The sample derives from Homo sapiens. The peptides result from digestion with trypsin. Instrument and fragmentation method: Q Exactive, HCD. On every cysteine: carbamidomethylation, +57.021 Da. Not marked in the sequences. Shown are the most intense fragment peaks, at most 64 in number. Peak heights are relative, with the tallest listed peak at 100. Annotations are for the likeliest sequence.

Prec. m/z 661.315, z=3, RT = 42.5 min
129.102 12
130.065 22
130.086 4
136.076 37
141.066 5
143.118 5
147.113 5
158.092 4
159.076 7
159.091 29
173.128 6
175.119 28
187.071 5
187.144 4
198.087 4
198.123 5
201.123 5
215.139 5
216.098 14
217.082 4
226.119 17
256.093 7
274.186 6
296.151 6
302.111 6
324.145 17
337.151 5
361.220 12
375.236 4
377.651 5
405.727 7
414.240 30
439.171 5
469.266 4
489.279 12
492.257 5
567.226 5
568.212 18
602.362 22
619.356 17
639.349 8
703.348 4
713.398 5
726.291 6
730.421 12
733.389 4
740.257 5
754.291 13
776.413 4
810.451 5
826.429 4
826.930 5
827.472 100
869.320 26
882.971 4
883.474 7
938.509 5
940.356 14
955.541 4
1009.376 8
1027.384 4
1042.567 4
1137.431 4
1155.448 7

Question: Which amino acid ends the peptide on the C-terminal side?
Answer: Arginine (R).

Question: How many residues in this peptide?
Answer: Residues: 16.

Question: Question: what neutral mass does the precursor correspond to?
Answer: The value is 1980.923 Da, the product of (m/z − 1.00728) and 3.

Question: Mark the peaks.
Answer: 175.119 y1, 274.186 y2, 361.220 y3, 489.279 y4, 602.362 y5, 730.421 y6, 827.472 y7, 414.240 y7++, 955.541 y8, 1042.567 y9, 324.145 b2, 439.171 b3, 568.212 b4, 754.291 b5, 377.651 b5++, 869.320 b6, 940.356 b7, 1027.384 b8, 1155.448 b9, 158.092 y1-NH3, 713.398 y6-NH3, 810.451 y7-NH3, 405.727 y7-NH3++, 938.509 y8-NH3, 469.266 y8-H2O++, 1009.376 b8-H2O, 1137.431 b9-H2O, 296.151 a2, 141.066 AS-H2O internal, 159.076 AS internal, 187.071 DA internal, 198.087 SQ-H2O internal, 198.123 QP-CO internal, 216.098 SQ internal, 226.119 QP internal, 302.111 WN[+0.9840] internal, 159.091 imm. W

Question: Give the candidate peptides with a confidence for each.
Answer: HWN[+0.9840]EWDASQPQLQSVR
Chance of being right: 99%

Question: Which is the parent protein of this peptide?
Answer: Beta-crystallin B3 (CRYBB3, P26998), residues 180 to 195.

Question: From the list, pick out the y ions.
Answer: y1, y2, y3, y4, y5, y6, y7, y8 and y9.